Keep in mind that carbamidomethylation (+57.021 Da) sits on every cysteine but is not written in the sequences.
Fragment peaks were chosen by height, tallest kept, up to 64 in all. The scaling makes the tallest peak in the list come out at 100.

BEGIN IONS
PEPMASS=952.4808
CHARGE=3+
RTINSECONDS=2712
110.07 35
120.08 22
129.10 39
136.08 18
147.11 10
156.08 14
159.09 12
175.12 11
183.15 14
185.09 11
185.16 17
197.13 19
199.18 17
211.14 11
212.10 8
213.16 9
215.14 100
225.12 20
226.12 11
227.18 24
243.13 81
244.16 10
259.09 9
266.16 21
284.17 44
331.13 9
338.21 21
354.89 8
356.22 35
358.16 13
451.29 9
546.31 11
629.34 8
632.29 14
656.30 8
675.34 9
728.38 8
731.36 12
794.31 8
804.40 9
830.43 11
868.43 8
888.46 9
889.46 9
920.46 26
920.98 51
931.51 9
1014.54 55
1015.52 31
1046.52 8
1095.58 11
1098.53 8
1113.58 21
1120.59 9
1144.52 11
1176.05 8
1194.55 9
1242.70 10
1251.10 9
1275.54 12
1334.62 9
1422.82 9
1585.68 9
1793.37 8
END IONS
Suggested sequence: EIILVDDNSDEEELKVPLEEYVHK
Probability: 90%
Modifications: none
Formula: C126H199N29O46
Monoisotopic mass: 2854.4124 Da
Explained intensity: 65%
Backbone bonds with an ion: 10 of 23
Residues whose order the peaks leave open: E1-I2, L4-V5, D6-K15, P17-L18, Y21-V22
Labelled peaks: a2 215.14, b2 243.13, y8 1014.54, y2 284.17, y1-18 129.10, immonium H 110.07, b3 356.22, y15-17^2 920.46, II internal 227.18, b3-18 338.21, y2-18 266.16, y9 1113.58, b2-18 225.12, VP internal 197.13, immonium Y 136.08, II-28 internal 199.18, LV-28 internal 185.16, PL-28 internal 183.15, PLEEY internal 632.29, PLEEYV internal 731.36, y4 546.31, PL internal 211.14, y19^2 1144.52, y9-18 1095.58, y1 147.11, EE internal 259.09, LV internal 213.16, y5 675.34, b4-18 451.29, y6 804.40

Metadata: The sample: run type: standard. Fragmentation type: HCD. Material: synthetic peptides.